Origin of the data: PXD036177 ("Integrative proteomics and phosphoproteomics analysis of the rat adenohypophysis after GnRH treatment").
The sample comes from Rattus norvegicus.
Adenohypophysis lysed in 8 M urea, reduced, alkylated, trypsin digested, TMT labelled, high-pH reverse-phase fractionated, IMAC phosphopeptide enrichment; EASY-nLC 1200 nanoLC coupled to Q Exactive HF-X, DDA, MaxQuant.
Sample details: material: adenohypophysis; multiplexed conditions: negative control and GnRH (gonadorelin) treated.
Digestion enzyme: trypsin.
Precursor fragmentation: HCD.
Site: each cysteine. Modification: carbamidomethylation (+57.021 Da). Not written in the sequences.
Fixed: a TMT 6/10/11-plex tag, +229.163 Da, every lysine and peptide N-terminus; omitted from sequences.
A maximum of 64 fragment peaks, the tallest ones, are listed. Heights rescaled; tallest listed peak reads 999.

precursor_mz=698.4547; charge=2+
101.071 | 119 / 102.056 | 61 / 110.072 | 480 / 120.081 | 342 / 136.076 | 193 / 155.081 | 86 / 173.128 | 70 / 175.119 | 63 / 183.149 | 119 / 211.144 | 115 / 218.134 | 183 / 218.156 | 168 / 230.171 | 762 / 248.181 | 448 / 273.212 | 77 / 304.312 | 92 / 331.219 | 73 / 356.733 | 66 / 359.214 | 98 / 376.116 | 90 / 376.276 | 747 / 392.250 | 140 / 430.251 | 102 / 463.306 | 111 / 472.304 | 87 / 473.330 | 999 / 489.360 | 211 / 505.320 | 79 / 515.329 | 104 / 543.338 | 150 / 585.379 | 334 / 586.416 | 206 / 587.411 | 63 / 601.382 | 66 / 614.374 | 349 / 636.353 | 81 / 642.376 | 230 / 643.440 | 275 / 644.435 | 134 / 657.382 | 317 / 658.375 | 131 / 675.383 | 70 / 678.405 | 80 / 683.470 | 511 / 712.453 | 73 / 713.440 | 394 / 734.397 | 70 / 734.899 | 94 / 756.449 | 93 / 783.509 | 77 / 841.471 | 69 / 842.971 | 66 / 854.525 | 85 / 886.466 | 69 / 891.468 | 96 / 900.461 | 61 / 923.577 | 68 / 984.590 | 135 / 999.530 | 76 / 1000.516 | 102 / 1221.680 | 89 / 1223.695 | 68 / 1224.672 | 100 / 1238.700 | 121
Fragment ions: 473.33 is y2+, 230.17 is whole tag, 376.28 is y1+, 683.47 is y4+, 713.44 is b5+, 614.37 is b4+, 586.42 is y3+, 543.34 is b3+, 430.25 is b2+, 359.21 is b1+, 331.22 is a1+, 923.58 is b7+, 102.06 is Imm-E
Proposed sequence: EALAVPLPK
Confidence: 99%
Lower-ranked matches: none close
Modifications: only the fixed ones
Calculated monoisotopic mass: 1394.8903 Da
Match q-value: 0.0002
Neutral mass: 1394.895 Da
Stretches of unproven order: none